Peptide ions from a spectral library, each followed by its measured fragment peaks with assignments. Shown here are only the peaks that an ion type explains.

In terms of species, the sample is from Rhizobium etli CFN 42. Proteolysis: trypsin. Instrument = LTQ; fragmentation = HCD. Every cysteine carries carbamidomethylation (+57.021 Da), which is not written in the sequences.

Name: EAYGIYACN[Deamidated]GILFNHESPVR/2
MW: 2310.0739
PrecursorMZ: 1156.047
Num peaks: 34
136.0765 28 Y immonium
175.1198 16 y1
201.0878 7 b2
292.1310 7 int(AYG)
334.1781 14 int(YGI)
346.1412 18 b3-18
364.1521 10 b3
371.2415 14 y3
403.1632 25 b4-18
421.1738 30 b4
458.2742 29 y4
506.2636 16 a5
516.2484 13 b5-18
534.2579 17 b5
587.3175 10 y5
634.8452 7 y11^2
679.3153 9 b6-18
692.3574 7 y12^2
724.3773 16 y6
772.3716 8 y13^2
807.8932 10 y14^2
838.4188 23 y7
889.4260 15 y15^2
985.4888 32 y8
1056.0115 7 y18^2
1098.5748 38 y9
1147.0500 10 parent-18^2
1211.6558 13 y10
1268.6798 100 y11
1366.6876 8 y12-17
1383.7078 53 y12
1543.7380 45 y13
1614.7767 39 y14
1777.8412 31 y15
Match confidence: 0.99